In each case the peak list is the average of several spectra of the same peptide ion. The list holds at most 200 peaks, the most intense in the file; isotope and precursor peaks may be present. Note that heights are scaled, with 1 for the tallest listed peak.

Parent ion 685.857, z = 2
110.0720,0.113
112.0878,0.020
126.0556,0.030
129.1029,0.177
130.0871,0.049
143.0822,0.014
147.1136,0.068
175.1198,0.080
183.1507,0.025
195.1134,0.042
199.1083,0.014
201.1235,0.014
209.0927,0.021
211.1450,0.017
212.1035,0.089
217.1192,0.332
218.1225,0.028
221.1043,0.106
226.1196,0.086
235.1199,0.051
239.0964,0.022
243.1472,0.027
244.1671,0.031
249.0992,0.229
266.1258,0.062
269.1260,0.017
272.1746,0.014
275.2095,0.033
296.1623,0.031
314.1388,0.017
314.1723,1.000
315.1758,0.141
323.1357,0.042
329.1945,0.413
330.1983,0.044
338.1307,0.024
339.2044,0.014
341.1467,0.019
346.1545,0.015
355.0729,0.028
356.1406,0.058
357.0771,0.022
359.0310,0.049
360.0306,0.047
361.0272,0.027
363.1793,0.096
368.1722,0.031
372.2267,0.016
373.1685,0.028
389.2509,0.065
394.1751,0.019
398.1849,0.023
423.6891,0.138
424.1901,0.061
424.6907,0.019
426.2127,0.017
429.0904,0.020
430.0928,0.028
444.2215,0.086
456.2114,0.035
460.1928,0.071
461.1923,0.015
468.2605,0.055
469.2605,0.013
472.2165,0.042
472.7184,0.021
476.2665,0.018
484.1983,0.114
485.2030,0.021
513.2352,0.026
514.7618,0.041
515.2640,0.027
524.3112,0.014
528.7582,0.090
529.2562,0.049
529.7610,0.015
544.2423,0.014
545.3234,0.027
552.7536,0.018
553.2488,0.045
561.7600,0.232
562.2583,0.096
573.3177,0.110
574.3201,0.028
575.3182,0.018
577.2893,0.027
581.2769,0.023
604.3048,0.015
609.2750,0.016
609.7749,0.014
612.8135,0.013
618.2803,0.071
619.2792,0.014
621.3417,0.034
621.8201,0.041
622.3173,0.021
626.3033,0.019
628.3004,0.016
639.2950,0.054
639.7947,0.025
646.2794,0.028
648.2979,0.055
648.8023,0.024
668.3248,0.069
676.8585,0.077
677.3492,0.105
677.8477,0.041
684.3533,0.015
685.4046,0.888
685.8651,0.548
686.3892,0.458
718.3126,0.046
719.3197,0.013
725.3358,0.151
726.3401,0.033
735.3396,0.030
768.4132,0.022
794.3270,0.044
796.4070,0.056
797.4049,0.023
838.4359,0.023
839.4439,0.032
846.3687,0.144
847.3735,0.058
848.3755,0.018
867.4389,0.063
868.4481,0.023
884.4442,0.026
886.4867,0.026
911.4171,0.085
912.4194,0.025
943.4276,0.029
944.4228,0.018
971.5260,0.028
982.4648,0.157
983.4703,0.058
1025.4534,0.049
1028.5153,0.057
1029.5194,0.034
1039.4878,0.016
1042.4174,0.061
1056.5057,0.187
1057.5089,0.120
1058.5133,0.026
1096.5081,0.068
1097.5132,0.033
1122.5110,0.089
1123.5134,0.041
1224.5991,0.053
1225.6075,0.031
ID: ERFSYLADNKK
Confidence: high, 90%
Mods: none | Share of listed intensity explained: 18% | Bond coverage: 6 of 10 | Residues the ladder does not order: R2-L6
Fragment assignments: 112.0878: imm R-NH3, 129.1029: y1-H2O, 130.0871: y1-NH3, 147.1136: y1, 269.1260: b2-NH3, 275.2095: y2, 372.2267: y3-NH3, 389.2509: y3, 612.8135: b10++, 621.3417: y10++, 676.8585: precursor-H2O++, 677.3492: precursor-NH3++, 677.8477: precursor-NH3++ M+1, 685.8651: precursor++, 768.4132: a6, 796.4070: b6, 797.4049: b6 M+1, 839.4439: a7, 867.4389: b7, 868.4481: b7 M+1, 982.4648: b8, 983.4703: b8 M+1, 1096.5081: b9, 1097.5132: b9 M+1, 1224.5991: b10, 1225.6075: b10 M+1

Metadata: Sample from Escherichia coli. Fragmentation was carried out by HCD.